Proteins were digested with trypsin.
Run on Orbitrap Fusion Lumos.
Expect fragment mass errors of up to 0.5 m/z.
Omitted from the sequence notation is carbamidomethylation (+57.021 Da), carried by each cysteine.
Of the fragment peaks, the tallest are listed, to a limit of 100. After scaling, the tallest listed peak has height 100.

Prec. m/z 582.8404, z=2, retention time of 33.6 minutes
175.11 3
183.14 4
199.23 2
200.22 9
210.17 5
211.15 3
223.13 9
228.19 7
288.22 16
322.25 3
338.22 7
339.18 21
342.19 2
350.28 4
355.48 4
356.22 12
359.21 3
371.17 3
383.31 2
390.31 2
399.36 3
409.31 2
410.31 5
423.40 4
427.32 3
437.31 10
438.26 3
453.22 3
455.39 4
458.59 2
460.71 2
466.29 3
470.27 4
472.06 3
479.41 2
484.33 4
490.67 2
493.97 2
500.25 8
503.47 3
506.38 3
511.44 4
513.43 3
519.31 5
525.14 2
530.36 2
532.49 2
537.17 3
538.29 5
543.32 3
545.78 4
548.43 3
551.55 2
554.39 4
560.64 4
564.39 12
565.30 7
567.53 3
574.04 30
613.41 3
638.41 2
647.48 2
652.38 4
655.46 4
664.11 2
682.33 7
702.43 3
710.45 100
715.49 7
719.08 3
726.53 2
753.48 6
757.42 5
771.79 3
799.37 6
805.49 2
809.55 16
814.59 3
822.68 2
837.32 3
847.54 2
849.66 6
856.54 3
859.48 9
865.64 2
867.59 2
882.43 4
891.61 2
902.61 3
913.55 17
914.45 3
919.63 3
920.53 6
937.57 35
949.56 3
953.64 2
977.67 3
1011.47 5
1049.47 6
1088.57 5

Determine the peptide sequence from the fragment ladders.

The 2+ precursor ion, m/z 582.8404, has neutral mass 1163.666 Da.

Beginning at water plus a proton (19.018), read the y ions from the C-terminus:
y1 175.11: +156.09 = R
y2 288.22: +113.11 = L/I
y4 500.25: +212.03 = a gap consistent with D + P, or L/I + V
y5 613.41: +113.16 = L/I
y6 710.45: +97.04 = P
y7 809.55: +99.10 = V
y8 937.57: +128.02 = K/Q
Going from the last y ion to the whole peptide (MH+): 227.10 = a gap consistent with A + R, or K/Q + V, or L/I + N

Reading the b ions from the N-terminus, with a proton (1.007) as the start:
b2 228.19: +227.18 = a gap consistent with A + R, or K/Q + V, or L/I + N
b3 356.22: +128.03 = K/Q

So far the sequence reads [227.18 Da](K/Q)VPL[212.03 Da]LR, with masses in place of the unread parts. Read L as L or I.

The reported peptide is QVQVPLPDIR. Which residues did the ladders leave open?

Gap 227.18 -> QV (227.127)
Gap 212.03 -> PD (212.080)
Peptide mass: 1163.666 Da (calculated).

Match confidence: 99%
Assignments: y1 (175.11); y2 (288.22); y4 (500.25); y5 (613.41); y6 (710.45); y7 (809.55); y8 (937.57); b2 (228.19); b3 (356.22); y8-NH3 (920.53); b2-H2O (210.17); b3-H2O (338.22); b3-NH3 (339.18); b4-H2O (437.31); b6-H2O (647.48); b8-H2O (859.48); a2 (200.22); a4 (427.32); p-H2O 2+ (574.04)